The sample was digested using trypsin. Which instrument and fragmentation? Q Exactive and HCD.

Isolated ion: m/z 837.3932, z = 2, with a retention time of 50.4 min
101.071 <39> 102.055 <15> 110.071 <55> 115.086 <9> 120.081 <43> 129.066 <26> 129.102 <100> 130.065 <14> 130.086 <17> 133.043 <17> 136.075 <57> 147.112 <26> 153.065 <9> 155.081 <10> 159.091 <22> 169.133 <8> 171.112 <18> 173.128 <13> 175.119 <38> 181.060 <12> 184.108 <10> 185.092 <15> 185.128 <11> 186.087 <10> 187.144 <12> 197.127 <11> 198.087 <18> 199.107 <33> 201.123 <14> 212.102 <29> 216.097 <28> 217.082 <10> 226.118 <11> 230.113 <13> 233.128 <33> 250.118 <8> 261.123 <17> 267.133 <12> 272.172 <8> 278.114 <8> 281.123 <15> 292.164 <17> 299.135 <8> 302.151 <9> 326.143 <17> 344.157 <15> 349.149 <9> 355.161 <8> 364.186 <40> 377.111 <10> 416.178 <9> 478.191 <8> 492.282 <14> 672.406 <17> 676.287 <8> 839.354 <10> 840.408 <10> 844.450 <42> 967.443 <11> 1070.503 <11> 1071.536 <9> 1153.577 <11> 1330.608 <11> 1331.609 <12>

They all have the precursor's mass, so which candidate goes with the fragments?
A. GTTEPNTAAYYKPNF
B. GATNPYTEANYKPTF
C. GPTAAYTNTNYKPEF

It's B: GATNPYTEANYKPTF.

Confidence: high, 99%
Peaks accounted for: 267.13 -> y2; 364.19 -> y3; 492.28 -> y4; 1070.50 -> y9; 129.07 -> b2; 230.11 -> b3; 344.16 -> b4; 212.10 -> b3-H2O; 326.14 -> b4-H2O; 101.07 -> a2; 349.15 -> internal ANY; 416.18 -> internal TEAN; 478.19 -> internal EANY; 102.06 -> E immonium; 120.08 -> F immonium; 136.08 -> Y immonium